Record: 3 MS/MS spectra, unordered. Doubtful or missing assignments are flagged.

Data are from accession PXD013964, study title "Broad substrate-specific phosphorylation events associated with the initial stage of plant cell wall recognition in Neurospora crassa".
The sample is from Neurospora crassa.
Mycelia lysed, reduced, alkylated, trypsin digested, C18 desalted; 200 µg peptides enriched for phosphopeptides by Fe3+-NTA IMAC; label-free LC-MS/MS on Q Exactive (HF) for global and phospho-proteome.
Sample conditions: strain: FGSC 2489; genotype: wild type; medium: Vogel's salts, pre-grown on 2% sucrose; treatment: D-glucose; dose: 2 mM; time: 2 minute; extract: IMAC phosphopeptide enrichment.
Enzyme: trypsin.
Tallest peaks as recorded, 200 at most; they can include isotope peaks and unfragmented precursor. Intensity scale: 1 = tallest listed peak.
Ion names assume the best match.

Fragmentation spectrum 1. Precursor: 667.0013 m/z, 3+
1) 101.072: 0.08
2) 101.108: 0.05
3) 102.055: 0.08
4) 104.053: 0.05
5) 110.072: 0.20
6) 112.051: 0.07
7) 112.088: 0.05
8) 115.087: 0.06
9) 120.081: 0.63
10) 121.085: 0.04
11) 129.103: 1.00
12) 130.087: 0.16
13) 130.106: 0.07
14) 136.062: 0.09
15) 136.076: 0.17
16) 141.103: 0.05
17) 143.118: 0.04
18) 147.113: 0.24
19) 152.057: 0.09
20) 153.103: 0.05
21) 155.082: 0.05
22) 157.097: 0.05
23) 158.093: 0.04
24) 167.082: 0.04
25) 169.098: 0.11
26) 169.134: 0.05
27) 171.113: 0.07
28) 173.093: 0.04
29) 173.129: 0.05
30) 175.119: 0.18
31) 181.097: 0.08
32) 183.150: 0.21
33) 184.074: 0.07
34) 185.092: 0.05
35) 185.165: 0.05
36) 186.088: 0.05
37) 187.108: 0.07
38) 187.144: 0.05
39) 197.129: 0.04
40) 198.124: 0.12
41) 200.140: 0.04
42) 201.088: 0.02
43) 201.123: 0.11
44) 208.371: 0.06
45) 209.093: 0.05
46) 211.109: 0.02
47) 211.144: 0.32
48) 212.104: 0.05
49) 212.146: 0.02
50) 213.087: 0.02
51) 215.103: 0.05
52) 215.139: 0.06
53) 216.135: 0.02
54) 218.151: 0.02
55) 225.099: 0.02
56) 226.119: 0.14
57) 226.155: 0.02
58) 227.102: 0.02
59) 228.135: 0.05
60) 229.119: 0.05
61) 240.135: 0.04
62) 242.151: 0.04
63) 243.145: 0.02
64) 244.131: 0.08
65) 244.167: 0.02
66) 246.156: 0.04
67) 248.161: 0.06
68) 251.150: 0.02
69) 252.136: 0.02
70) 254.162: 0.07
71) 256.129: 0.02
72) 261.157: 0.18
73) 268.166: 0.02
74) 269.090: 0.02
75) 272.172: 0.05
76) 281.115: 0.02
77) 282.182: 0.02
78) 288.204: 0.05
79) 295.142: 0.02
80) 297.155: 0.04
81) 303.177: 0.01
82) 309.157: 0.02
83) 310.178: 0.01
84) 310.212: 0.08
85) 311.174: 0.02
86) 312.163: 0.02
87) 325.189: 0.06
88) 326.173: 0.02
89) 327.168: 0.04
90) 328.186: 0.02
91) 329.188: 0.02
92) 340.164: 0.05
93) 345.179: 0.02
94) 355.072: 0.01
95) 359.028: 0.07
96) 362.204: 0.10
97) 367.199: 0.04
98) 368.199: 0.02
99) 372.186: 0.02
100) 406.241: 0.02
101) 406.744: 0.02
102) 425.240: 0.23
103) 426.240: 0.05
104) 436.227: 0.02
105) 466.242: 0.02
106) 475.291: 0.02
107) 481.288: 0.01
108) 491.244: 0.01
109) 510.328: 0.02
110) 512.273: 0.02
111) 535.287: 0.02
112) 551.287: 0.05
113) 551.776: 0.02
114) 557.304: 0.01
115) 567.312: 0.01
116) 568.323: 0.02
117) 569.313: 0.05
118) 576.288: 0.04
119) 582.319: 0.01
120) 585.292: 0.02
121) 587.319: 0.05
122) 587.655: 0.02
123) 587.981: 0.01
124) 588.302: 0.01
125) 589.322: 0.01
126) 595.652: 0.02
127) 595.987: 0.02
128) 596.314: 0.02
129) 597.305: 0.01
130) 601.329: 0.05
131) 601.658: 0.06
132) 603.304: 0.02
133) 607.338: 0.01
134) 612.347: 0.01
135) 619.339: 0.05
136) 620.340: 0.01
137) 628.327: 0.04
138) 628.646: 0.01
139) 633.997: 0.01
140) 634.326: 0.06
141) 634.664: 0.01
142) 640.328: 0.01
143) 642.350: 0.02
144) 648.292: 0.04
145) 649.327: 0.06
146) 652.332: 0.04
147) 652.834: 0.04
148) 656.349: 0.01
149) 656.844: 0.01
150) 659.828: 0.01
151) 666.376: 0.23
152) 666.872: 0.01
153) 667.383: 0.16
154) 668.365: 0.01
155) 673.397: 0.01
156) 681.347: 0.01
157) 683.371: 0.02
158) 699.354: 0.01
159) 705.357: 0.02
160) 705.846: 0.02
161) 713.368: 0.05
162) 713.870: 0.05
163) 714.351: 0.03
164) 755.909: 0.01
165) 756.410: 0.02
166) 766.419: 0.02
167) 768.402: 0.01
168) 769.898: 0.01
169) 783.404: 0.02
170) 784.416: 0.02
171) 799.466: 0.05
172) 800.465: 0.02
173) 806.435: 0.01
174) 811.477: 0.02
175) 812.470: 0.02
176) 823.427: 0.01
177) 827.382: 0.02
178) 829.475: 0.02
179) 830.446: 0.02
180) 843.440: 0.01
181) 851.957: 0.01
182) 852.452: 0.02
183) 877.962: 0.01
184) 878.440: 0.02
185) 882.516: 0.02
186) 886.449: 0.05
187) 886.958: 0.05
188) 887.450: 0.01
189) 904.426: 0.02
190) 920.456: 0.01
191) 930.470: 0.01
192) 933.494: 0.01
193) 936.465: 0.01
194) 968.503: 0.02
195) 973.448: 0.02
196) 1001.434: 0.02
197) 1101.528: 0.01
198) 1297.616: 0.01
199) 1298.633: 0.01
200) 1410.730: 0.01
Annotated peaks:
imm. Q: 101.072
a1: 101.108
imm. R-NH3: 112.088
imm. F: 120.081
imm. F+i: 121.085
y1-H2O: 129.103
y1-NH3: 130.087
y1-H2O+i: 130.106
y1: 147.113
y3-NH3^2: 173.093
b2-H3PO4: 198.124
y2-H2O: 243.145
y2-NH3: 244.131
y2: 261.157
b4-H3PO4: 312.163
int. PLN: 325.189
int. DPL: 326.173
y3-NH3: 345.179
y3: 362.204
y4: 475.291
y5: 589.322
b7-H3PO4: 596.314
precursor-H3PO4^3: 633.997
precursor-H3PO4^3+i: 634.326
precursor-H3PO4^3+2i: 634.664
b13-H3PO4^2: 656.349
b14-H3PO4^2: 713.368
b14-H3PO4^2+i: 713.870
y13^2: 766.419
b15-H3PO4^2: 769.898
y7: 799.466
y7+i: 800.465
y15^2: 823.427
y16-NH3^2: 843.440
y16^2: 851.957
y16^2+i: 852.452
y17-H3PO4^2: 886.449
y17-H3PO4^2+i: 886.958
b11-H3PO4: 1101.528
Best candidate: KS[+79.9663]GGGVQFSRDPLNLTNK selected as M+1
Confidence: leaning
Next best: KSGGGVQFS[+79.9663]RDPLNLTNK selected as M+1 - doubtful
These differ only in where the modification sits.
Protein's organism: Neurospora crassa

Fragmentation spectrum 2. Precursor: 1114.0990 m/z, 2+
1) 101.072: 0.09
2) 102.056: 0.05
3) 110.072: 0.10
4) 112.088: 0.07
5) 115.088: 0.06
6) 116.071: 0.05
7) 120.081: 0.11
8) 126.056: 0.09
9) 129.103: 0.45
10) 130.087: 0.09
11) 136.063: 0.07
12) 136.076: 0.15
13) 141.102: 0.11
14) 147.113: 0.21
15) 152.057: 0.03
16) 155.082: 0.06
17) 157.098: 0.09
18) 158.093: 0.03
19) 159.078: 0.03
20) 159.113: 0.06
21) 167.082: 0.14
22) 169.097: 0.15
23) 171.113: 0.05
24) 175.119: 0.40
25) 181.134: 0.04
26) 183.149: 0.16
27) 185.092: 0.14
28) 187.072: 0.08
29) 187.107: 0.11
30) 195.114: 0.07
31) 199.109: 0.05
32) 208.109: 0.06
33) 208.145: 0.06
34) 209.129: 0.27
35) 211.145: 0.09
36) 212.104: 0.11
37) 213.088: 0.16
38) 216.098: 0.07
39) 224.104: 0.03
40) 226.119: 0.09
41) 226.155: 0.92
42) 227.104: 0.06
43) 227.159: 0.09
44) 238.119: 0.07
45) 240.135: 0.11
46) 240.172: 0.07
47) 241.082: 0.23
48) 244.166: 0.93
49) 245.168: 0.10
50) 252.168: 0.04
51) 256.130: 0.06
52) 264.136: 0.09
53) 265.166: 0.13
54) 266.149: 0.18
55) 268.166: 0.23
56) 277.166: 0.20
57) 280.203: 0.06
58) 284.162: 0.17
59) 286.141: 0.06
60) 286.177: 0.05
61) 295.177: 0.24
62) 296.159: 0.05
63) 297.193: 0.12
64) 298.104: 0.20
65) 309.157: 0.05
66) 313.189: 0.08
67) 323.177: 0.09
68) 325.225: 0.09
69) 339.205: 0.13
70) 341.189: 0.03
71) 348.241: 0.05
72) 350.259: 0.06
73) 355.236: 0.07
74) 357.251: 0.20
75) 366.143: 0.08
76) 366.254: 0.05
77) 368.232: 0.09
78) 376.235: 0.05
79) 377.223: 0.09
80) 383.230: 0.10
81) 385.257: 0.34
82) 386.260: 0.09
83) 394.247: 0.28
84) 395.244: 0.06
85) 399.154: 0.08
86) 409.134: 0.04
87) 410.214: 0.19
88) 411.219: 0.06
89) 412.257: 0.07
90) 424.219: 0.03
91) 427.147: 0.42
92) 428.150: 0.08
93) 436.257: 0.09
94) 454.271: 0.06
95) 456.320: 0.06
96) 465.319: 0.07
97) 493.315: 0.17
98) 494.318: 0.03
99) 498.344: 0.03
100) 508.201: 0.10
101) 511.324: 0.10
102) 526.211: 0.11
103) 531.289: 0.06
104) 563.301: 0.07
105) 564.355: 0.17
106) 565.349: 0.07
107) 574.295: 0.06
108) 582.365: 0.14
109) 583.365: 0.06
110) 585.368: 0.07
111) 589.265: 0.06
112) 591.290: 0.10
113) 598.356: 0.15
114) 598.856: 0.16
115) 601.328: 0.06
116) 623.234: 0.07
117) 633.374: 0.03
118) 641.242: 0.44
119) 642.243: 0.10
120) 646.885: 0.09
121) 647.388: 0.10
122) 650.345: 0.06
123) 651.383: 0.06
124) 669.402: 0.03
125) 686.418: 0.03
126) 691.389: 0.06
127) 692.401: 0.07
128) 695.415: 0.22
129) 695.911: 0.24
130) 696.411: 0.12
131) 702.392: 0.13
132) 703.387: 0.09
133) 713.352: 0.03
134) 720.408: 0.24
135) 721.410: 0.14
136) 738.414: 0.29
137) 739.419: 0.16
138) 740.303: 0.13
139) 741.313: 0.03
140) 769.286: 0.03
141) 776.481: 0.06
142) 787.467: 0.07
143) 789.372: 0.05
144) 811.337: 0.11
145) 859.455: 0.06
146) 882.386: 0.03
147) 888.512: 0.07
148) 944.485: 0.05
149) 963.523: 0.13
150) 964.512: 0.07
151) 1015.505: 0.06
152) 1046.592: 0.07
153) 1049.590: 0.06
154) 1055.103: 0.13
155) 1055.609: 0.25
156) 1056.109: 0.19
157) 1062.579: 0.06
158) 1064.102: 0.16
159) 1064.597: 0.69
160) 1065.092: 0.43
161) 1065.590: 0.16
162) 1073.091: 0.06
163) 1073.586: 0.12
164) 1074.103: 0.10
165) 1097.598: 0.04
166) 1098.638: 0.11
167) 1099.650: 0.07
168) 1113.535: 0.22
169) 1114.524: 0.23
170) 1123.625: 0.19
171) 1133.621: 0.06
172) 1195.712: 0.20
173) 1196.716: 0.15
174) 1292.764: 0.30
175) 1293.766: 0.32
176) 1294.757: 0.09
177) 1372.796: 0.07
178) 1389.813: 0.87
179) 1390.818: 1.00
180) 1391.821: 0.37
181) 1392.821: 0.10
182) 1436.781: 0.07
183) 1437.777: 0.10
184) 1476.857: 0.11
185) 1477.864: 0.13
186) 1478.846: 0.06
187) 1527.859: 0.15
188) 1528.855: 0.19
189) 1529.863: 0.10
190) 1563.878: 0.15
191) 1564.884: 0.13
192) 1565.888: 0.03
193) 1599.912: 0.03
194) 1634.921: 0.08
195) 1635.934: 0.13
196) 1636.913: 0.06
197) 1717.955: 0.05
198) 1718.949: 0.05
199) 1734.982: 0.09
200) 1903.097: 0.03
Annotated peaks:
imm. R-NH3: 112.088
y1-NH3: 158.093
y1: 175.119
b2-H2O: 208.145
b2-NH3: 209.129
b2: 226.155
b2+i: 227.159
b3-H3PO4: 295.177
int. S[+79.9663]VV: 366.143
y3-NH3: 368.232
y3: 385.257
y3+i: 386.260
b4-H3PO4: 394.247
b5-H3PO4: 493.315
b5-H3PO4+i: 494.318
y4: 498.344
a5: 563.301
b6-H3PO4: 564.355
y5: 585.368
b5: 591.290
y11^2: 598.356
y11^2+i: 598.856
y12^2: 646.885
y12^2+i: 647.388
b7-H3PO4: 651.383
y6-NH3: 669.402
y6: 686.418
y13^2: 695.415
y13^2+i: 695.911
y13^2+2i: 696.411
b8-H3PO4: 738.414
b8-H3PO4+i: 739.419
y7: 787.467
y8: 888.512
precursor-H3PO4^2: 1064.102
precursor-H3PO4^2+i: 1064.597
precursor-H3PO4^2+2i: 1065.092
precursor-H3PO4^2+3i: 1065.590
y10: 1098.638
y10+i: 1099.650
y11: 1195.712
y11+i: 1196.716
y12: 1292.764
y12+i: 1293.766
y13-NH3: 1372.796
y13: 1389.813
y13+i: 1390.818
y13+2i: 1391.821
y13+3i: 1392.821
y14: 1476.857
y14+i: 1477.864
y15: 1563.878
y15+i: 1564.884
y15+2i: 1565.888
y16: 1634.921
y16+i: 1635.934
Best candidate: KPS[+79.9663]VVASSPPPPITTTSIPIR selected as M+2
Confidence: fairly confident
Next best: none
Intensity explained: 42%
Protein's organism: Neurospora crassa

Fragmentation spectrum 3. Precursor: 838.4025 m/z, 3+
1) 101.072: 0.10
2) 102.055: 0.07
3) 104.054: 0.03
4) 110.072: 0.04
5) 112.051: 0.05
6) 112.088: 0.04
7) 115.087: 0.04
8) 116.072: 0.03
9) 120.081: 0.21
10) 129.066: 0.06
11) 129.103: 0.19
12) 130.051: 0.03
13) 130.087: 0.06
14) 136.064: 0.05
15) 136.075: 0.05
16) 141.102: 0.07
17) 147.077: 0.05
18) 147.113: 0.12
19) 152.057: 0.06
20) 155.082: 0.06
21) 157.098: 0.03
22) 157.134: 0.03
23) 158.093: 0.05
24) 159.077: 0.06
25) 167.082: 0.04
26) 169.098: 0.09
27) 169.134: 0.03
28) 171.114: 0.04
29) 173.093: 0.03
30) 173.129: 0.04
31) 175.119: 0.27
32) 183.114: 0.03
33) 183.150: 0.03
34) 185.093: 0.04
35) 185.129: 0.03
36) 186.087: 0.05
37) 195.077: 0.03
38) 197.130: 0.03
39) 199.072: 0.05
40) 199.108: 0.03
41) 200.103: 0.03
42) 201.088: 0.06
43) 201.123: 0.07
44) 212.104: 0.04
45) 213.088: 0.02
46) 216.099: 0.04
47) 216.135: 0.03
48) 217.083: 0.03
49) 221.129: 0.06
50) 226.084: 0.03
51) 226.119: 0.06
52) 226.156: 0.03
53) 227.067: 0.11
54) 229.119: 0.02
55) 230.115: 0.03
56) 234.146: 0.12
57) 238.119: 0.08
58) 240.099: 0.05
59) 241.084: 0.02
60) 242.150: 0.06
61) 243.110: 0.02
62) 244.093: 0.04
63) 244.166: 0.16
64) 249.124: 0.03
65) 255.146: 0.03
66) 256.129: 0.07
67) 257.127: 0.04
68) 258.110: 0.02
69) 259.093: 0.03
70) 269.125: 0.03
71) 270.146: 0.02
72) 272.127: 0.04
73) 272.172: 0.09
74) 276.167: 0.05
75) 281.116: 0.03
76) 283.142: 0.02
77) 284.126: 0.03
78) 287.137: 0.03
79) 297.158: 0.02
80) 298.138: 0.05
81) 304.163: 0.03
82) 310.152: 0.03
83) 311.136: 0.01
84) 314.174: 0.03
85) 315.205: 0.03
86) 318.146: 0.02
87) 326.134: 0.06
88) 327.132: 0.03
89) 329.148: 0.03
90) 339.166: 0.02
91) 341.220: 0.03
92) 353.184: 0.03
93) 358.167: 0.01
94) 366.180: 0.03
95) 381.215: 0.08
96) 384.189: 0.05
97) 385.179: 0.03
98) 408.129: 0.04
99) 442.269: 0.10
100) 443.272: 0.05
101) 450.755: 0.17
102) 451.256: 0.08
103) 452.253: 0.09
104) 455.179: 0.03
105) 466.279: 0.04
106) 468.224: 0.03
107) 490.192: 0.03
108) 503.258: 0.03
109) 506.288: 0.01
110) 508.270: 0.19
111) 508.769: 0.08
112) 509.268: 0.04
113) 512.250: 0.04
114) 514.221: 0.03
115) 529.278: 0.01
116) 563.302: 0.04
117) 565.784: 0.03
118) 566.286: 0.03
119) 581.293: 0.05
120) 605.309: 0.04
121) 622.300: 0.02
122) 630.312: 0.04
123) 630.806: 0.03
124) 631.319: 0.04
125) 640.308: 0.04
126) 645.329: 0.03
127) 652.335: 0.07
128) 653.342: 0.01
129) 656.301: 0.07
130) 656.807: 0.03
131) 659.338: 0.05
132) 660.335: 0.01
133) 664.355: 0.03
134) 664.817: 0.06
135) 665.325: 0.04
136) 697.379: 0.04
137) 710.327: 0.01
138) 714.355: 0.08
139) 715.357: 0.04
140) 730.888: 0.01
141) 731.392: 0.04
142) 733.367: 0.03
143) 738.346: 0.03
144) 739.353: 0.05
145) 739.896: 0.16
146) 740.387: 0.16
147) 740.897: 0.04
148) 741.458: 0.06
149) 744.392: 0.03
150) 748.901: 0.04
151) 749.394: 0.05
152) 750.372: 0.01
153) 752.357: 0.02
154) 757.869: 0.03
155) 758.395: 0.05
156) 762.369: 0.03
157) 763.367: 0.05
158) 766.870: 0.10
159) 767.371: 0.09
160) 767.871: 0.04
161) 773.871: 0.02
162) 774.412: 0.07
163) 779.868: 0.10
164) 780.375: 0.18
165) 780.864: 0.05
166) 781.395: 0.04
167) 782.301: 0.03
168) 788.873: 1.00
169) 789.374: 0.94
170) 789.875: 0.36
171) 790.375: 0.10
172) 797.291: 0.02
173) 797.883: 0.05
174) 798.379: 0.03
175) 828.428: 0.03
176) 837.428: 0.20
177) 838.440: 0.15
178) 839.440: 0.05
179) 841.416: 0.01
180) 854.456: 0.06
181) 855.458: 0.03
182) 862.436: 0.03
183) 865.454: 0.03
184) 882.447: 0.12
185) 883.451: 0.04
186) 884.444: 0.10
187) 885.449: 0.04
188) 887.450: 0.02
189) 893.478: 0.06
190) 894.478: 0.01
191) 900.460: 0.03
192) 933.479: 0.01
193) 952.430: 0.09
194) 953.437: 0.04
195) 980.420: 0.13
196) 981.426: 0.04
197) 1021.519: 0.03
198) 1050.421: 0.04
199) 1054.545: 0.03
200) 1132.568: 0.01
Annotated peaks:
imm. Q: 101.072
imm. E: 102.055
imm. R-NH3: 112.088
imm. F: 120.081
y1-H2O: 129.103
y1-NH3: 130.087
a2: 147.077
y1: 147.113
y2-H2O: 216.135
int. APG: 226.119
y2: 234.146
int. PGT-H2O: 238.119
b3-H2O: 244.093
int. PGT: 256.129
int. GTQ-H2O: 269.125
int. AEA: 272.127
int. GTQ: 287.137
int. QAE-H2O: 311.136
int. QAE: 329.148
y3: 381.215
int. PGTQ: 384.189
y4: 452.253
int. PGTQQ: 512.250
y5: 581.293
y11-NH3^2: 630.806
int. PGTQQQ: 640.308
b6: 645.329
y6: 652.335
y6+i: 653.342
b7-H3PO4: 714.355
b7-H3PO4+i: 715.357
y7-H2O: 762.369
y7-NH3: 763.367
b9-H3PO4: 882.447
b9-H3PO4+i: 883.451
y8: 893.478
y8+i: 894.478
a9: 952.430
a9+i: 953.437
b9: 980.420
b9+i: 981.426
y9: 1021.519
y10-NH3: 1132.568
Best candidate: SSSLNRS[+79.9663]PAPGTQQQIQAEAFSK selected as M+1
Confidence: tentative
Next best: S[+79.9663]SSLNRSPAPGTQQQIQAEAFSK selected as M+1 - doubtful; SS[+79.9663]SLNRSPAPGTQQQIQAEAFSK selected as M+1 - doubtful; SSS[+79.9663]LNRSPAPGTQQQIQAEAFSK selected as M+1 - doubtful
These differ only in where the modification sits.
Protein's organism: Neurospora crassa